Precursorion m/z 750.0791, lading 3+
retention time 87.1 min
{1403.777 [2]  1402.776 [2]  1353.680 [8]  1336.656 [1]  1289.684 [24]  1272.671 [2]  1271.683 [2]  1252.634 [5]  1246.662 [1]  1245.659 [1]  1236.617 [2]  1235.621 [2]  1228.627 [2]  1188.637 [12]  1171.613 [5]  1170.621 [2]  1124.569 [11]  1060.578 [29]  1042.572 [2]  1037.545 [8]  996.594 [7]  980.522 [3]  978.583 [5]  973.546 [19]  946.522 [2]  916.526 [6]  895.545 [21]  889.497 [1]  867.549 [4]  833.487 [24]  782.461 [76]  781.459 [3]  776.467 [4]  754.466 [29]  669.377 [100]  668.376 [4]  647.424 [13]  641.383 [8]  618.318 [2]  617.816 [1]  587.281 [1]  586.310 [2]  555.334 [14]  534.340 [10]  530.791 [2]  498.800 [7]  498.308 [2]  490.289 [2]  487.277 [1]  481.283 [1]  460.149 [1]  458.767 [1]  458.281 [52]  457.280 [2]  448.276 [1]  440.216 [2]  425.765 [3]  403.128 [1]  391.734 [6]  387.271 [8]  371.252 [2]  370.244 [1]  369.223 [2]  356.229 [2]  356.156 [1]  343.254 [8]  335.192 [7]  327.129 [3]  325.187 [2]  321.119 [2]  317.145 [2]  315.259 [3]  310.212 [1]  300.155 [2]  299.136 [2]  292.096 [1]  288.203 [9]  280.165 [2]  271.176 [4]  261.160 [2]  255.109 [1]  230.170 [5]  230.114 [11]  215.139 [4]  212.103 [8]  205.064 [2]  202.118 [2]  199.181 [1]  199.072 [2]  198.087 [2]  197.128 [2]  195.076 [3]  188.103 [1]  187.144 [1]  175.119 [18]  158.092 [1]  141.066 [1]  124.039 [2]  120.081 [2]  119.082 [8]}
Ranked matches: {"(tmt)-IDPNLITQSGM(ox)GELFVIR": 0.99}
Calculated monoisotopic mass: 2247.2136 Da; Precursor mass error: +0.8 ppm; Explained intensity: 85%; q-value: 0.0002; Neutral mass: 2247.215 Da; Stretches of unproven order: none
Ion assignments: 175.119 -> y1, 288.203 -> y2, 387.271 -> y3, 534.340 -> y4, 647.424 -> y5, 776.467 -> y6, 833.487 -> y7, 980.522 -> y8, 1037.545 -> y9, 1124.569 -> y10, 1252.634 -> y11, 1353.680 -> y12, 343.254 -> b1, 458.281 -> b2, 555.334 -> b3, 669.377 -> b4, 782.461 -> b5, 895.545 -> b6, 996.594 -> b7, 158.092 -> y1-NH3, 271.176 -> y2-NH3, 370.244 -> y3-NH3, 916.526 -> y8-CH4SO, 973.546 -> y9-CH4SO, 1060.578 -> y10-CH4SO, 1188.637 -> y11-CH4SO, 617.816 -> y11-H2O^2+, 1289.684 -> y12-CH4SO, 1336.656 -> y12-NH3, 1402.776 -> y13-CH4SO, 978.583 -> b7-H2O, 315.259 -> a1, 641.383 -> a4, 754.466 -> a5, 867.549 -> a6, 187.144 -> internal IT-CO, 197.128 -> internal IT-H2O, 202.118 -> internal TQ-CO, 205.064 -> internal GM(ox), 212.103 -> internal PN, 215.139 -> internal IT, 230.114 -> internal TQ, 261.160 -> internal LF, 292.096 -> internal SGM(ox), 299.136 -> internal TQS-H2O, 300.155 -> internal GEL, 317.145 -> internal TQS, 325.187 -> internal PNL, 327.129 -> internal DPN, 440.216 -> internal DPNL, 120.081 -> immonium F, 230.170 -> tag ion, 618.318 -> y11-H2O^2+ 13C, 1403.777 -> y13-CH4SO 13C

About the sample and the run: The sample originates from Synechococcus elongatus PCC 7942 = FACHB-805. Recorded for this sample: strain: PCC 7942; time: dawn; extract: soluble supernatant fraction. Digestion was done with trypsin. Fragmentation: HCD; instrument: Orbitrap Fusion Lumos.